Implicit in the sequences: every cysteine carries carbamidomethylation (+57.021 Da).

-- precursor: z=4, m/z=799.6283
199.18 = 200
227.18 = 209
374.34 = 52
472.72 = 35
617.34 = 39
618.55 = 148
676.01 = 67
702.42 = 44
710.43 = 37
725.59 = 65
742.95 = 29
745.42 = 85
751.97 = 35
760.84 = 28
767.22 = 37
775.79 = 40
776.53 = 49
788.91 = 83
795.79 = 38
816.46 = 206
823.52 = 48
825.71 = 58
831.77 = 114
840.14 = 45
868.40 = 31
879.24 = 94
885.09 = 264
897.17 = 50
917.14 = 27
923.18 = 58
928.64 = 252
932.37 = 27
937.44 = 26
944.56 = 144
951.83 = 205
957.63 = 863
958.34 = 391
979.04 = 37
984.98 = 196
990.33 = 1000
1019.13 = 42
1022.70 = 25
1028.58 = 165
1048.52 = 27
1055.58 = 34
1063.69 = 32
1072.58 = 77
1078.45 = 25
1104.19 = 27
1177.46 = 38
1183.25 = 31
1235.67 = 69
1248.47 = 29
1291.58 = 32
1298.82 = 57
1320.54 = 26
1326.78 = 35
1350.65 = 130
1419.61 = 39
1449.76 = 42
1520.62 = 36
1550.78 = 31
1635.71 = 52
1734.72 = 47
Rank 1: LLVSMCQGNRDENQTVDYQKAQQDAQR (99%)
PTMs: only the fixed ones
Elemental formula: C129H211N43O48S2
Monoisotopic mass: 3194.4833 Da
Precursor mass error: +0.2 ppm
Explained intensity: 70%
Bonds covered: 20 of 26
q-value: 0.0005
Source protein: Annexin (ANXA7, A0A6J0TH16)
Organism: Pogona vitticeps
Residues the ladder does not order: G8-R10, D11-E12, Q23-D24, A25-R27
Fragment annotation: a2 199.18; b2 227.18; y3 374.34; y8^2 472.72; y5 617.34; y10^2 618.55; y11^2 676.01; b12^2 702.42; y12^2 725.59; y6 745.42; y20^3 788.91; y7 816.46; b14^2 823.52; y21^3 831.77; y14^2 840.14; y22^3 885.09; y15^2 897.17; y23^3 928.64; y8 944.56; y24^3 957.63; y25^3 990.33; y17^2 1019.13; y26^3 1028.58; y9-17 1055.58; y9 1072.58; y10 1235.67; y22^2 1326.78; y11 1350.65; y12 1449.76; y13 1550.78

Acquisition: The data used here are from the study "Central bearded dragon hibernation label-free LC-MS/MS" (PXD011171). Source species: Pogona vitticeps. The peptides come from proteins digested with trypsin. Which instrument? Orbitrap Fusion Lumos. Low-resolution MS/MS; allow 0.5 m/z on fragment masses.